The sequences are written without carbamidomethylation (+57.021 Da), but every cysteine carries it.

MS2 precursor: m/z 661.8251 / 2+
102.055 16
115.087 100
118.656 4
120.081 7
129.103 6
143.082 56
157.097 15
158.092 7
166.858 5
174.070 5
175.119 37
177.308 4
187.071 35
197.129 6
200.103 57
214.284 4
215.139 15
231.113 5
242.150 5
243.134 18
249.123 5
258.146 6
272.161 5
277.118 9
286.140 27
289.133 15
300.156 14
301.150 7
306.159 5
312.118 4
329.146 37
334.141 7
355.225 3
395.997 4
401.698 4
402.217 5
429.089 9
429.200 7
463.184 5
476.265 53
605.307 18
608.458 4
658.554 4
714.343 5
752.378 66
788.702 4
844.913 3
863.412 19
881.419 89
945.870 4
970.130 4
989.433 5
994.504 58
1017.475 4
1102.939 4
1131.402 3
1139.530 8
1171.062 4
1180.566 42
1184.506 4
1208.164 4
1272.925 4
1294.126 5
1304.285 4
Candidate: [+43.0058]-VGEIEFEGLMR [0.99]
Precursor mass error: +1.5 ppm
Intensity explained: 80%
Bond coverage: 9 of 10
Protein: Gamma-adducin (ADD3, Q9UEY8)
Position in protein: 366-376
Measured neutral mass: 1321.636 Da
Order not fixed by the main ion series: G8-L9
Identified fragments: 102.055 -> immonium E, 115.087 -> a1, 120.081 -> immonium F, 143.082 -> b1, 158.092 -> y1-NH3, 175.119 -> y1, 187.071 -> internal-GE, 200.103 -> b2, 215.139 -> internal-EI-CO, 243.134 -> internal-EI, 249.123 -> internal-EF-CO, 277.118 -> internal-EF, 289.133 -> y2-NH3, 300.156 -> internal-GEI, 301.150 -> a3, 306.159 -> y2, 329.146 -> b3, 334.141 -> internal-FEG, 402.217 -> y3-NH3, 429.200 -> internal-GEIE, 463.184 -> internal-EFEG, 476.265 -> y4, 605.307 -> y5, 752.378 -> y6, 863.412 -> y7-H2O, 881.419 -> y7, 994.504 -> y8, 1180.566 -> y10

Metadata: The sample analysed here came from Homo sapiens. Experimental condition: clinical group: histologically normal; time: adult; material: CD4+ T cells; extract: basic reversed-phase peptide fractionation; method: basic reversed-phase fractionation, LTQ Orbitrap Velos; fraction: 08. Protease for the digest: trypsin. The fragmentation method was HCD.